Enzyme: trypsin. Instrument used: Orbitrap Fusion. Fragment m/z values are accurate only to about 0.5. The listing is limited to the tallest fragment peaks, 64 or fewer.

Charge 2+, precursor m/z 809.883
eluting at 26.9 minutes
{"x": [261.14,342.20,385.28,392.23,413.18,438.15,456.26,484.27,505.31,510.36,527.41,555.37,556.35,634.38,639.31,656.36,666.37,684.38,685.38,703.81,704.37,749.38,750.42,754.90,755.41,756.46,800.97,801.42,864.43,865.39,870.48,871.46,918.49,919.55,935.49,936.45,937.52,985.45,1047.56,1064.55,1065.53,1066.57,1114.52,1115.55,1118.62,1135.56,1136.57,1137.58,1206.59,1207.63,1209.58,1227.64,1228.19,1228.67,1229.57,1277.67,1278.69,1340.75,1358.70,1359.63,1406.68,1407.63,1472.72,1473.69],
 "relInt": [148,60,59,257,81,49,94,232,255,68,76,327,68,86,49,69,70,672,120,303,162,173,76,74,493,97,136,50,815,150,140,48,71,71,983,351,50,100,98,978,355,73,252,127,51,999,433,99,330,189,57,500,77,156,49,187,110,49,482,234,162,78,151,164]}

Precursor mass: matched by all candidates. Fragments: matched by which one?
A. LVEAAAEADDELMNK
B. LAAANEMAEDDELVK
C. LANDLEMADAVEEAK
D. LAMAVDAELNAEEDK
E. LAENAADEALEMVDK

The answer is LVEAAAEADDELMNK, option A. Tally of matched b and y ions: 26 for A, 2 for B, 3 for C, 3 for D and 2 for E.

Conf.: 99%
Labelled peaks:
| m/z | ion |
|---|---|
| 1135.56 | y10 |
| 935.49 | y8 |
| 1064.55 | y9 |
| 864.43 | y7 |
| 684.38 | b7 |
| 1227.64 | b12 |
| 755.41 | b8 |
| 1358.70 | b13 |
| 1136.57 | y10 iso1 |
| 1065.53 | y9 iso1 |
| 936.45 | y8 iso1 |
| 1206.59 | y11 |
| 555.37 | b6 |
| 703.81 | y13++ |
| 392.23 | y3 |
| 505.31 | y4 |
| 1114.52 | b11 |
| 1359.63 | b13 iso1 |
| 484.27 | b5 |
| 1207.63 | y11 iso1 |
| 1277.67 | y12 |
| 749.38 | y6 |
| 1473.69 | b14 iso1 |
| 1406.68 | y13 |
| 1472.72 | b14 |
| 865.39 | y7 iso1 |
| 261.14 | y2 |
| 870.48 | b9 |
| 800.97 | precursor-H2O++ |
| 1115.55 | b11 iso1 |
| 685.38 | b7 iso1 |
| 1278.69 | y12 iso1 |
| 985.45 | b10 |
| 1047.56 | y9-NH3 |
| 756.46 | b8 iso1 |
| 456.26 | a5 |
| 634.38 | y5 |
| 413.18 | b4 |
| 1407.63 | y13 iso1 |
| 527.41 | a6 |
| 750.42 | y6 iso1 |
| 918.49 | y8-NH3 |
| 666.37 | b7-H2O |
| 656.36 | a7 |
| 556.35 | b6 iso1 |
| 342.20 | b3 |
| 385.28 | a4 |
| 1209.58 | b12-H2O |
| 1118.62 | y10-NH3 |
| 639.31 | y12++ |
| 1340.75 | b13-H2O |
| 871.46 | b9 iso1 |